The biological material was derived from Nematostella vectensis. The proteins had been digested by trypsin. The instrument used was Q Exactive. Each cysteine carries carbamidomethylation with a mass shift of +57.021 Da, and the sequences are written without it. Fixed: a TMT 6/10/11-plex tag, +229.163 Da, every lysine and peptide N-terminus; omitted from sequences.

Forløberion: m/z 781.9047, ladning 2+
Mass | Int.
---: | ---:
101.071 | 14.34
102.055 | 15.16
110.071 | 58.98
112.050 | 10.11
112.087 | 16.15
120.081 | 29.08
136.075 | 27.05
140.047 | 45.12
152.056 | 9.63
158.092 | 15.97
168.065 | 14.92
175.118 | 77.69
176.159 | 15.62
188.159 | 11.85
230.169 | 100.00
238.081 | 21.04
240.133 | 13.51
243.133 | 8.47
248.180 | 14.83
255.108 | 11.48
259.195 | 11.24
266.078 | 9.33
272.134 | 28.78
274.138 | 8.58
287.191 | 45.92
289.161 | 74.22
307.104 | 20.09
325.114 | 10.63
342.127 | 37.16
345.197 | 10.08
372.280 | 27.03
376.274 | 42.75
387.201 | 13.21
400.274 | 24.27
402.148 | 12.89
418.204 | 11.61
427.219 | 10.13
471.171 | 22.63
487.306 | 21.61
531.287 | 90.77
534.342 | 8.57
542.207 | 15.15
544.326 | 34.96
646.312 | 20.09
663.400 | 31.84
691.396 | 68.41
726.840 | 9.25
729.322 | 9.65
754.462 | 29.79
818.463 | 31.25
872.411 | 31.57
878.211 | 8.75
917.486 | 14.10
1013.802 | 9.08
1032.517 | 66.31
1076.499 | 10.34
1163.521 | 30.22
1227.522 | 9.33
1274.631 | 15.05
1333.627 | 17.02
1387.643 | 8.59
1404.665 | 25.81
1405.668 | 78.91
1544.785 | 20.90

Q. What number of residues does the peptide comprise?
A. Number of residues: 12.

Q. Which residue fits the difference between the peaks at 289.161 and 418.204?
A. A difference of 129.043 is observed; it matches glutamate (E), residue mass 129.043.

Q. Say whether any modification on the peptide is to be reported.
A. No, nothing to report.

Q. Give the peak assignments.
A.
102.055,E immonium
112.087,R-NH3 immonium
120.081,F immonium
158.092,y1-NH3
175.118,y1
230.169,tag ion
243.133,int IE
259.195,a1
272.134,y2-NH3
287.191,b1
289.161,y2
342.127,int PED
372.280,a2
400.274,b2
418.204,y3
487.306,b3
531.287,y4
544.326,b4
646.312,y5
663.400,a5
691.396,b5
872.411,y7
917.486,b7
1032.517,b8
1076.499,y9
1163.521,y10

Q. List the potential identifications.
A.
1. GISGFPEDIENR | 99%

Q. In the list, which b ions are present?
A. b1, b2, b3, b4, b5, b7 and b8.